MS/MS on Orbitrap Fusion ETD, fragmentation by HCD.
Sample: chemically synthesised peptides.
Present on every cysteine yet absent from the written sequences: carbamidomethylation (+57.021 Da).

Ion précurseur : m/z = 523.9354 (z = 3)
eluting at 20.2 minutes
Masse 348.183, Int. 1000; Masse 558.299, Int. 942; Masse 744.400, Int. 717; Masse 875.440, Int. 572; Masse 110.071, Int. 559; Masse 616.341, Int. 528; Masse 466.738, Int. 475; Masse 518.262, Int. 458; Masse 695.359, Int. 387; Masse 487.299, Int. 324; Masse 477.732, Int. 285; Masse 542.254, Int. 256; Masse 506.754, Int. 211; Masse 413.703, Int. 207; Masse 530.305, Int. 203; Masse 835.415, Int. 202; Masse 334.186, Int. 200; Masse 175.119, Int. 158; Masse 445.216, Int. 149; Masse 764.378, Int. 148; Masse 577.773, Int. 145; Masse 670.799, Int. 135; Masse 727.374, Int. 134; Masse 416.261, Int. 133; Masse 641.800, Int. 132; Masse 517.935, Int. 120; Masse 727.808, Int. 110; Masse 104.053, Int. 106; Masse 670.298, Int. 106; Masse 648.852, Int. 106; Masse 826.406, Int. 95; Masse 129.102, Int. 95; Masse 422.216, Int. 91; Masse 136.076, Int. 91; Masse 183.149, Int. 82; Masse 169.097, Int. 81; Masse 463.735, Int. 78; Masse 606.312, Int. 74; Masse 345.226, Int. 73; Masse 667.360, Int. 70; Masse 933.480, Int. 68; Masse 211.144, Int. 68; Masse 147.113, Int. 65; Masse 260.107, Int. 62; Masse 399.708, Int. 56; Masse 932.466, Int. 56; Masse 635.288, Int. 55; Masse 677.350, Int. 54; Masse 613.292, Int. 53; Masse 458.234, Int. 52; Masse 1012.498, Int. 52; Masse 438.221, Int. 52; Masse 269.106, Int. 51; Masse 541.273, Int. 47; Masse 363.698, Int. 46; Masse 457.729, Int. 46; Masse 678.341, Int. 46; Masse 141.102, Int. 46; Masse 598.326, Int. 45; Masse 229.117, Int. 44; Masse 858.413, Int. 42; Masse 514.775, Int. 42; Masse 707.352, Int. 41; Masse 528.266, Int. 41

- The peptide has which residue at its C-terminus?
  Arginine, symbol R.

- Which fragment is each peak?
  175.119: y1 +R; 345.226: y3 +GI; 416.261: y4 +A; 487.299: y5 +A; 616.341: y6 +E; 744.400: y7 +Q; 875.440: y8 +M; 438.221: y8++; 1012.498: y9 +H; 506.754: y9++; 707.352: y13++; 445.216: b4; 558.299: b5 +L; 695.359: b6 +H; 348.183: b6++; 826.406: b7 +M; 413.703: b7++; 477.732: b8++ +Q; 542.254: b9++ +E; 577.773: b10++ +A; 613.292: b11++ +A; 641.800: b12++ +G; 598.326: y6-H2O; 727.374: y7-NH3; 363.698: y7-H2O++; 858.413: y8-NH3; 541.273: b5-NH3; 677.350: b6-H2O; 530.305: a5; 667.360: a6; 517.935: precursor-H2O+++; 518.262: precursor-NH3+++; 260.107: int. MQ; 269.106: int. HM; 104.053: imm. M; 110.071: imm. H

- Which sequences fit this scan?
  RSNSLHMQEAAGIR
Estimated confidence: 99%

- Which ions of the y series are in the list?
  y1, y3, y4, y5, y6, y7, y8, y9 and y13.

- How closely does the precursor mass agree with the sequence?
  A theoretical m/z of 523.9353 puts the error at +0.1 ppm.

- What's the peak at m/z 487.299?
  m/z 487.299 is assigned as y5, that is, the last 5 residues (AAGIR), charge 1+.

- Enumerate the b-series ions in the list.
  b4, b5, b6, b7, b8, b9, b10, b11 and b12.